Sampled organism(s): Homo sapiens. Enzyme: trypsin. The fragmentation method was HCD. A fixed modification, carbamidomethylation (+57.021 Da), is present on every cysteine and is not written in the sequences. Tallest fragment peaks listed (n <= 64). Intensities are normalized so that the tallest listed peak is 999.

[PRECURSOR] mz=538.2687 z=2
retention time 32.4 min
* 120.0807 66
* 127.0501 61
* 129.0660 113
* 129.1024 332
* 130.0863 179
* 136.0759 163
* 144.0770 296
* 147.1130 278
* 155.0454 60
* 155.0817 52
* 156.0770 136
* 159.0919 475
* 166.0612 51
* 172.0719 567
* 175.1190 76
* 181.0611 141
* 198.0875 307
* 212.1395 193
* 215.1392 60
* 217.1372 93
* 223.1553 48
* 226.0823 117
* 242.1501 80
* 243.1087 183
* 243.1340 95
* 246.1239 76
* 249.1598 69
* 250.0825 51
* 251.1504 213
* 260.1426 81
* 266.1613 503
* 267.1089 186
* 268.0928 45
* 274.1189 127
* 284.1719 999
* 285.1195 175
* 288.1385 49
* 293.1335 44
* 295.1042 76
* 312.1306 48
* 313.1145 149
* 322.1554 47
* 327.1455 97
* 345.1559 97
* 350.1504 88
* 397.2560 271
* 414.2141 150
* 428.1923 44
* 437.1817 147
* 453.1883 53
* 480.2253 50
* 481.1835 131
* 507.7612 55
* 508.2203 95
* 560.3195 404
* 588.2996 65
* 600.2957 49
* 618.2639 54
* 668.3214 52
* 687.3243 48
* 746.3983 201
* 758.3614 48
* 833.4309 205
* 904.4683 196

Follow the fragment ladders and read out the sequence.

The precursor sits at m/z 538.2687 with charge 2+, so the neutral mass is 1074.523 Da.

y series from the C-terminal end, starting value H2O + H+ (19.018):
y1 147.1130: +128.0952 = K
y2 284.1719: +137.0589 = H
y3 397.2560: +113.0841 = L/I
y4 560.3195: +163.0635 = Y
y5 746.3983: +186.0788 = W
y6 833.4309: +87.0326 = S
y7 904.4683: +71.0374 = A
Spacing between the final y ion and MH+: 171.06 = maybe G + N; order not shown

Series: b; read from: N-terminus; start: a proton (1.007):
b ion 172.0719: +171.0646 = maybe G + N; order not shown
b ion 243.1087: +71.0368 = A

These steps get as far as [gap 171.0646]ASWYLHK, leaving the gaps open. Read L as L or I.

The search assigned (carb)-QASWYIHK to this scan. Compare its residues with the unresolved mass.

171.0646 Da is (carb)-Q, whose residues add up to 171.064.
Total: 1074.525 Da calculated, 1074.523 Da from the precursor.

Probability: 99%
Fragment ions: 129.1024 is y1-H2O; 130.0863 is y1-NH3; 136.0759 is imm Y; 144.0770 is a1; 147.1130 is y1; 159.0919 is imm W; 172.0719 is b1; 223.1553 is IH-CO internal; 226.0823 is b2-NH3; 243.1087 is b2; 246.1239 is SW-CO internal; 251.1504 is IH internal; 266.1613 is y2-H2O; 274.1189 is SW internal; 284.1719 is y2; 312.1306 is b3-H2O; 313.1145 is b3-NH3; 322.1554 is WY-CO internal; 327.1455 is ASW-H2O internal; 345.1559 is ASW internal; 350.1504 is WY internal; 397.2560 is y3; 414.2141 is YIH internal; 437.1817 is SWY internal; 508.2203 is ASWY internal; 560.3195 is y4; 600.2957 is WYIH internal; 746.3983 is y5; 833.4309 is y6; 904.4683 is y7